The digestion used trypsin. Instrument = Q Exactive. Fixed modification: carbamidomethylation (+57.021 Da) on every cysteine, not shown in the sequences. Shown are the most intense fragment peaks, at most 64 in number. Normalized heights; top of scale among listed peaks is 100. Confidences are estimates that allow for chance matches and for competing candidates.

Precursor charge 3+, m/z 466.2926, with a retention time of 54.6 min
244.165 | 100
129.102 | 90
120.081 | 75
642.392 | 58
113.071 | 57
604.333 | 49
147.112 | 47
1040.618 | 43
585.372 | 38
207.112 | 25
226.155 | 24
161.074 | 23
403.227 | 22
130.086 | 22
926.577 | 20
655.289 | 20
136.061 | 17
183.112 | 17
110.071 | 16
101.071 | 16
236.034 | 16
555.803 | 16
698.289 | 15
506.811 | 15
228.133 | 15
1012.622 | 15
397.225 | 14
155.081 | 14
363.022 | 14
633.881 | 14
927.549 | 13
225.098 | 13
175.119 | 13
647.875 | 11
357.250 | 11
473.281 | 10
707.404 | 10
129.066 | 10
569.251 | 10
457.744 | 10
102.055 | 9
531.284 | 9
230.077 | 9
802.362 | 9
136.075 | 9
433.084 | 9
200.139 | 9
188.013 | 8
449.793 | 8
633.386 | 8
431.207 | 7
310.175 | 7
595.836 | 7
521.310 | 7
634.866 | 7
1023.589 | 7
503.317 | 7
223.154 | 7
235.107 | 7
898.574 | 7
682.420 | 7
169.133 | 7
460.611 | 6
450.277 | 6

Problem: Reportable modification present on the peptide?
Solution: None.

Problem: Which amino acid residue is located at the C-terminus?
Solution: K = lysine.

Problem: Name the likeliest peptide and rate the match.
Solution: INSLRKNTILPK
Est. probability: 99%

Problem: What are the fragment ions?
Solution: 244.165 -> y2; 129.102 -> y1-H2O; 642.392 -> y11++; 147.112 -> y1; 1040.618 -> b9; 585.372 -> y10++; 226.155 -> y2-H2O; 130.086 -> y1-NH3; 228.133 -> b2; 1012.622 -> a9; 633.881 -> y11-NH3++; 357.250 -> y3; 200.139 -> a2; 633.386 -> y11-H2O++; 1023.589 -> b9-NH3; 460.611 -> parent-NH3+++

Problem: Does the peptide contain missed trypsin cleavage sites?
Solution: The chain stayed uncut after R5 and K6, which makes 2.

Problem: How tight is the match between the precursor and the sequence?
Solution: The calculated m/z equals 466.2927; accordingly, the error equals -0.2 ppm.

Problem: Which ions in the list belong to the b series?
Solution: b2 and b9.